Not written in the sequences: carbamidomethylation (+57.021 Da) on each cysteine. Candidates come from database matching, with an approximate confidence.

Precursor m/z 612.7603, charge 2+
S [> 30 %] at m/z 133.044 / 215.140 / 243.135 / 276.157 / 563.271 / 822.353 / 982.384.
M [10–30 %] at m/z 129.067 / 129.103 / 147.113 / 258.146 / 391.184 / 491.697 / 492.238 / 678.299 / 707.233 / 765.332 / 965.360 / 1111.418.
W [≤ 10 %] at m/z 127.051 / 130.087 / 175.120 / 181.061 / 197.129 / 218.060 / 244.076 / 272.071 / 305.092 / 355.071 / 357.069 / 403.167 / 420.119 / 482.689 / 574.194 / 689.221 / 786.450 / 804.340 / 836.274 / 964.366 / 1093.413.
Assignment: LECGSDATDEK, very strong, 99%
Calculated monoisotopic mass: 1223.4976 Da; Matched intensity: 87%; Bond coverage: 10 of 10; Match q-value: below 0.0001; Precursor neutral mass: 1223.506 Da; Order not shown by the fragments: none
Marked peaks:
147.113 y1
276.157 y2
391.184 y3
492.238 y4
563.271 y5
678.299 y6
765.332 y7
822.353 y8
982.384 y9
491.697 y9++
1111.418 y10
243.135 b2
403.167 b3
129.103 y1-H2O
130.087 y1-NH3
258.146 y2-H2O
804.340 y8-H2O
964.366 y9-H2O
965.360 y9-NH3
482.689 y9-H2O++
1093.413 y10-H2O
215.140 a2
218.060 int(CG)
305.092 int(CGS)
420.119 int(CGSD)
133.044 imm(C(cam))

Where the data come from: Sample: Arabidopsis thaliana. The sample: strain: Col-0; genotype: wild type; material: seedlings (cotyledons); treatment: lincomycin; time: 6 days after sowing; extract: soluble protein fraction. Protein cleavage by trypsin. The instrument used was Q Exactive.